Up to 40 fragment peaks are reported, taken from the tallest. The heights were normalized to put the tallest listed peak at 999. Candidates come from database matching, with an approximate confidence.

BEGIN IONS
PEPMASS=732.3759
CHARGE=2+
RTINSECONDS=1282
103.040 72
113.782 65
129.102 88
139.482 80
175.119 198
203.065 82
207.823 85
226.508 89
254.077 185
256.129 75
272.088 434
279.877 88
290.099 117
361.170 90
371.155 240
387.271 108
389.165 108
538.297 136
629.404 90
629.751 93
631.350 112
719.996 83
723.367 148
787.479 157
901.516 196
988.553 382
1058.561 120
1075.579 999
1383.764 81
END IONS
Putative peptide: DSSVSSNSAK(+114.04)IVR, very strong, 99%
Explained intensity: 77%
Observed mass: 1462.737 Da
Residues whose order the peaks leave open: D1-S2, S8-A9, I11-V12
Fragment assignments:
- y1, 175.119
- y3, 387.271
- y4, 629.404
- y6, 787.479
- y7, 901.516
- y8, 988.553
- y9, 1075.579
- y9(2+), 538.297
- y11(2+), 631.350
- b2, 203.065
- b3, 290.099
- b4, 389.165
- y9-NH3, 1058.561
- b3-H2O, 272.088
- b4-H2O, 371.155
- a4, 361.170
- p-H2O(2+), 723.367

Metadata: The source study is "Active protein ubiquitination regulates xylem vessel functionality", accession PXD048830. The sample comes from Arabidopsis thaliana. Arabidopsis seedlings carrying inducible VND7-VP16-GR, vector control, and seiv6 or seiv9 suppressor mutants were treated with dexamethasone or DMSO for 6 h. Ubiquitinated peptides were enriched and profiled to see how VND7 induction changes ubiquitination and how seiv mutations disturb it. The sample: material: seedling; treatment: dexamethasone (DEX); dose: 10 uM; time: 6 h; medium: Murashige and Skoog medium; extract: ubiquitin remnant (K-ε-GG) peptide immunoprecipitation. enzyme=trypsin. MS/MS on Q Exactive Plus, fragmentation by HCD.